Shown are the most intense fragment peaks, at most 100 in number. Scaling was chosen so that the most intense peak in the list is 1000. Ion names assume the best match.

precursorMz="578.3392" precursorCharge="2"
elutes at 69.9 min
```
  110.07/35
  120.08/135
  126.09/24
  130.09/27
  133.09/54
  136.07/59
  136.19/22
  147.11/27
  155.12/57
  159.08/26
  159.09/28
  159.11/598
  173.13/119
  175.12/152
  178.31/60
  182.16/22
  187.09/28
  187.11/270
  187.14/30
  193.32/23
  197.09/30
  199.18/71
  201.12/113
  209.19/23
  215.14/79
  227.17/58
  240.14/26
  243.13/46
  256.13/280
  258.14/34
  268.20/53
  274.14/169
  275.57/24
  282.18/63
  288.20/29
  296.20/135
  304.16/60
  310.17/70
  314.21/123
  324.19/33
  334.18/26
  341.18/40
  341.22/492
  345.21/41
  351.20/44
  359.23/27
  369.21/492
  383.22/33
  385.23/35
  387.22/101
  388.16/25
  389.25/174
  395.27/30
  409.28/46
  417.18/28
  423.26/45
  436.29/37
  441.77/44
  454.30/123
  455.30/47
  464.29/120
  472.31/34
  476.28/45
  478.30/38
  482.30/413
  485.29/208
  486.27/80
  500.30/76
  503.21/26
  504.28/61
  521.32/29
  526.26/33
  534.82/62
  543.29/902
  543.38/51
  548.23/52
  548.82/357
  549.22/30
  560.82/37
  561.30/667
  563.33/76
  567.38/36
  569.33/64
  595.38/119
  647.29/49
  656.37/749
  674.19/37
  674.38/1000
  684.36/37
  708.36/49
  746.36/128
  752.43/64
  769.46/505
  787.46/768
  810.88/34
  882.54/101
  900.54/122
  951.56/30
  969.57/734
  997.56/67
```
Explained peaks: 159.11: a2, 173.13: internal-SL-CO, 175.12: y1, 187.11: b2, 187.14: internal-TI-CO, 199.18: internal-LL-CO, 201.12: internal-SL, 215.14: internal-TI, 227.17: internal-LL, 256.13: b3-H2O, 274.14: b3, 288.20: y2, 296.20: internal-SLL-H2O, 314.21: internal-SLL, 369.21: b4-H2O, 385.23: y7^2, 387.22: b4, 389.25: y3, 441.77: y8^2, 472.31: a5, 476.28: y9-H2O^2, 482.30: b5-H2O, 485.29: y9^2, 486.27: y4, 500.30: b5, 526.26: y5-NH3, 534.82: y10^2, 543.29: y5, 569.33: parent-H2O^2, 595.38: b6-H2O, 656.37: y6, 752.43: y7-NH3, 769.46: y7, 882.54: y8, 951.56: y9-H2O, 969.57: y9
Top hit: SVSLLLGD[-18.0106]TIR
Confidence: 75%
Observed mass: 1154.664 Da

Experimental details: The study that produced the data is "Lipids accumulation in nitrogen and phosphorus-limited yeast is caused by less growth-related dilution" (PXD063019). The study covers Yarrowia lipolytica and Rhodotorula toruloides. Experimental condition: strain: IFO0880; material: cells; method: label-free data-dependent acquisition, Orbitrap Fusion Lumos. The digesting enzyme was trypsin. The peptide ions were fragmented by HCD.